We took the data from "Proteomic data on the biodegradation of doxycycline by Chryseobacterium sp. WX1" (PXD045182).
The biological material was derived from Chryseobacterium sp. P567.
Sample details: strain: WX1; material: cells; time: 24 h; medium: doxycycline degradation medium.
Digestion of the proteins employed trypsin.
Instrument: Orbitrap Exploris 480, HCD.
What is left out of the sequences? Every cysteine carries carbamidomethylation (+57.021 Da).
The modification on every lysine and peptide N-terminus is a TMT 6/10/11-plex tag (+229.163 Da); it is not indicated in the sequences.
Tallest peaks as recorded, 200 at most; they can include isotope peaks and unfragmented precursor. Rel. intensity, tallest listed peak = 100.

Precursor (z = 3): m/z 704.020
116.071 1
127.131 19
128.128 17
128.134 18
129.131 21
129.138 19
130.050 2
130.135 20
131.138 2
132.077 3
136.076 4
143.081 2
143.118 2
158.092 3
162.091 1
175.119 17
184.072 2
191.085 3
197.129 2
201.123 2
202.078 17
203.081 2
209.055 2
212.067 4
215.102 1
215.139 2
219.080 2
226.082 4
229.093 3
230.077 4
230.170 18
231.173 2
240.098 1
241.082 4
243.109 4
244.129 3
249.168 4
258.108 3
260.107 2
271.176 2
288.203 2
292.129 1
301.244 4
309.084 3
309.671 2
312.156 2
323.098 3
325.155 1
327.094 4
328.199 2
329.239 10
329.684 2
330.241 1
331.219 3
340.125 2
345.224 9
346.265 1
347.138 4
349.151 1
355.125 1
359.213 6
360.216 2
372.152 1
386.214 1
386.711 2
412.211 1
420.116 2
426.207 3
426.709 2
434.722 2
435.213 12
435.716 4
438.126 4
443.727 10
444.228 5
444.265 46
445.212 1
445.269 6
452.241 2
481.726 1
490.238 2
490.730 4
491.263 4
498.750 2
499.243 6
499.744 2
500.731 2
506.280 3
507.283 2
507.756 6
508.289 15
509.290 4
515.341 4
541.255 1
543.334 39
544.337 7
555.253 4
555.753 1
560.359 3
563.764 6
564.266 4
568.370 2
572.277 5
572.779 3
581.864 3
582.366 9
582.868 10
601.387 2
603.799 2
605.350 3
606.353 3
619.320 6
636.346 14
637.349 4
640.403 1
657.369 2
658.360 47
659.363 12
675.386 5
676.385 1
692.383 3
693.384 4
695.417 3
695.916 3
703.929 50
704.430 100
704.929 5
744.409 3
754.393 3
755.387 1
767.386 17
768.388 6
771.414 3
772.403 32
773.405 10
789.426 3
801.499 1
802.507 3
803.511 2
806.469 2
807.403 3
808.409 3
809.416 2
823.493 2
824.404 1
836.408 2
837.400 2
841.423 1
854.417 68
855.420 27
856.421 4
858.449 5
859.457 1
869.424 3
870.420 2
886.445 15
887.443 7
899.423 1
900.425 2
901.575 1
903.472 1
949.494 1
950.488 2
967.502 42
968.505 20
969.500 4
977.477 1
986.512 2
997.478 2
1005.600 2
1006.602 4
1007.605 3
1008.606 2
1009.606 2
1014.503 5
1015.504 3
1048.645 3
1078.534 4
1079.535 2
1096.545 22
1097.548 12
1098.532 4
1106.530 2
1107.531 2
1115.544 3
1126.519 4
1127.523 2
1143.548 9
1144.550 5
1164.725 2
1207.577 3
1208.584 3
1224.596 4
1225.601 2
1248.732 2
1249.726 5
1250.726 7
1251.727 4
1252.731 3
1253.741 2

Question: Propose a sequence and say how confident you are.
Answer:
* VDVDNNQEISMQYGIR, almost certain

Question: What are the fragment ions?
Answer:
* 127.131 = reporter ion
* 128.128 = reporter ion
* 128.134 = reporter ion
* 129.131 = reporter ion
* 129.138 = reporter ion
* 130.135 = reporter ion
* 131.138 = reporter ion
* 136.076 = immonium Y
* 158.092 = y1-NH3
* 175.119 = y1
* 191.085 = int(SM-CO)
* 201.123 = int(IS)
* 215.102 = int(DV)
* 219.080 = int(SM)
* 229.093 = int(NN)
* 230.077 = int(DN)
* 230.170 = whole tag
* 231.173 = whole tag M+1
* 240.098 = int(QE-H2O)
* 243.109 = int(NQ)
* 258.108 = int(QE)
* 260.107 = int(MQ)
* 271.176 = y2-NH3
* 288.203 = y2
* 292.129 = int(QY)
* 301.244 = a1
* 328.199 = y3-NH3
* 329.239 = b1
* 330.241 = b1 M+1
* 345.224 = y3
* 347.138 = int(SMQ)
* 349.151 = int(QYG)
* 372.152 = int(NQE)
* 444.265 = b2
* 445.269 = b2 M+1
* 491.263 = y4-NH3
* 508.289 = y4
* 509.290 = y4 M+1
* 515.341 = a3
* 543.334 = b3
* 544.337 = b3 M+1
* 603.799 = y10-H2O^2+
* 619.320 = y5-NH3
* 636.346 = y5
* 637.349 = y5 M+1
* 658.360 = b4
* 659.363 = b4 M+1
* 744.409 = a5
* 754.393 = b5-H2O
* 767.386 = y6
* 768.388 = y6 M+1
* 772.403 = b5
* 773.405 = b5 M+1
* 836.408 = y7-H2O
* 837.400 = y7-NH3
* 854.417 = y7
* 855.420 = y7 M+1
* 856.421 = y7 M+2
* 858.449 = a6
* 859.457 = a6 M+1
* 869.424 = b6-NH3
* 870.420 = b6-NH3 M+1
* 886.445 = b6
* 887.443 = b6 M+1
* 949.494 = y8-H2O
* 967.502 = y8
* 968.505 = y8 M+1
* 969.500 = y8 M+2
* 986.512 = a7
* 997.478 = b7-NH3
* 1014.503 = b7
* 1015.504 = b7 M+1
* 1078.534 = y9-H2O
* 1079.535 = y9-H2O M+1
* 1096.545 = y9
* 1097.548 = y9 M+1
* 1126.519 = b8-NH3
* 1127.523 = b8-NH3 M+1
* 1143.548 = b8
* 1144.550 = b8 M+1
* 1207.577 = y10-NH3
* 1208.584 = y10-NH3 M+1
* 1224.596 = y10
* 1225.601 = y10 M+1
Apparently also in the isolation window: EFVSIKPQ [z=2] - y2 244.129, b2 506.280, y3 601.387, b3 605.350, b4 692.383, y5 801.499